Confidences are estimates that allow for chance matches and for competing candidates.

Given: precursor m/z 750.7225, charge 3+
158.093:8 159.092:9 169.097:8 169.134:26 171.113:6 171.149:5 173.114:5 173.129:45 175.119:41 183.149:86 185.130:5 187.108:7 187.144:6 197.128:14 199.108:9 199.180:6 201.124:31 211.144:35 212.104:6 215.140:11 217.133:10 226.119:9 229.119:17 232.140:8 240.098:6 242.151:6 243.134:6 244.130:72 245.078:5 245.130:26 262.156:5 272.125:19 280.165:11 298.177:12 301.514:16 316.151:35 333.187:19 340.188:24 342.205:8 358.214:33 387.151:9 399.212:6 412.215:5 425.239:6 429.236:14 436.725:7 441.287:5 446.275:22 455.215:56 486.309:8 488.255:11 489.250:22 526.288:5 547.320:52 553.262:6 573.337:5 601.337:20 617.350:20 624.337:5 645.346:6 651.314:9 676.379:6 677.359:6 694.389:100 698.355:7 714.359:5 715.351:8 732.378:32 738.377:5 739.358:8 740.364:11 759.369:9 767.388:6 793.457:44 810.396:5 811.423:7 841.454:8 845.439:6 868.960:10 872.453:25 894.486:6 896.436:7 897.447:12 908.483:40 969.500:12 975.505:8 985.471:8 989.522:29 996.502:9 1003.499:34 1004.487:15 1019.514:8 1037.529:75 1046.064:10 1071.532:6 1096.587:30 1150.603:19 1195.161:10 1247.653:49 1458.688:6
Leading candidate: [+57.0215]-DVDKPFLMPIEDVFTITGR (60%) / D[+57.0215]VDKPFLMPIEDVFTITGR (10%) / something else (30%)
Interpreted peaks, assuming the first:
- 158.09: y1-NH3
- 175.12: y1
- 183.15: internal PI-CO
- 187.14: internal TI-CO
- 197.13: internal TI-H2O
- 211.14: internal PI
- 215.14: internal TI
- 217.13: internal PF-CO
- 232.14: y2
- 243.13: internal IE
- 244.13: a2
- 245.08: internal ED
- 245.13: internal PF
- 272.13: b2
- 333.19: y3
- 340.19: internal PIE
- 358.21: internal PFL
- 387.15: b3
- 436.73: b7++
- 446.28: y4
- 455.22: internal PIED
- 486.31: internal KPFL
- 489.25: internal PFLM
- 547.32: y5
- 624.34: y11++
- 676.38: y6-H2O
- 677.36: y6-NH3
- 694.39: y6
- 759.37: b6
- 793.46: y7
- 811.42: y14-NH3++
- 872.45: b7
- 908.48: y8
- 1003.50: b8
- 1019.51: y9-H2O
- 1037.53: y9
- 1150.60: y10
- 1247.65: y11

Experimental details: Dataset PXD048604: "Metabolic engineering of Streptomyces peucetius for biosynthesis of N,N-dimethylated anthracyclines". The biological material was derived from Streptomyces peucetius subsp. caesius. The protease used was trypsin. Recorded with HCD fragmentation (instrument: Q Exactive HF).